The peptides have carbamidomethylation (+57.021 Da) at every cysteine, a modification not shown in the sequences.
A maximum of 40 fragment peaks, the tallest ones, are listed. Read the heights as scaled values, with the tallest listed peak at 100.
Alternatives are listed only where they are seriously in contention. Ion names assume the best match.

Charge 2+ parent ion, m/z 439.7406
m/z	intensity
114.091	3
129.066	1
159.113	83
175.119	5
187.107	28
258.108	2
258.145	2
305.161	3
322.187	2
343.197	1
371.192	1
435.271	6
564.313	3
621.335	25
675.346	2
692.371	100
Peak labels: y1 at 175.119, y2 at 322.187, y3 at 435.271, y4 at 564.313, y5 at 621.335, y6 at 692.371, b2 at 187.107, b3 at 258.145, y2-NH3 at 305.161, y6-NH3 at 675.346, a2 at 159.113, int AG at 129.066, int AGE at 258.108, int AGEI at 371.192
What it could be:
- SVAGEIFR (secure, 99%)
Elemental formula: C39H63N11O12
Monoisotopic mass: 877.4658 Da
Precursor mass error: +1.0 ppm
Backbone bonds with an ion: 6 of 7
Observed mass: 877.467 Da
Specificity: one end was not made by the enzyme

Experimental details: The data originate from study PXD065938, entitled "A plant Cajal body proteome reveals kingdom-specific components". Sample: Nicotiana benthamiana. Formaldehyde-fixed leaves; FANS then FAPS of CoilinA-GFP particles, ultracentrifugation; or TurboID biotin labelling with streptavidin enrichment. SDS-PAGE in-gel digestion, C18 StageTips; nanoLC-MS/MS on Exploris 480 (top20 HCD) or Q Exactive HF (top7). Conditions of this sample: material: leaf nuclear fractions and isolated Cajal bodies; extract: fluorescence-activated sorted nuclei and particles, crosslink reversed; method: label-free, Orbitrap Exploris 480, top20 HCD; pooled peak list. Digestion enzyme: trypsin. Charge deconvolution was applied to those fragments whose charge was readable.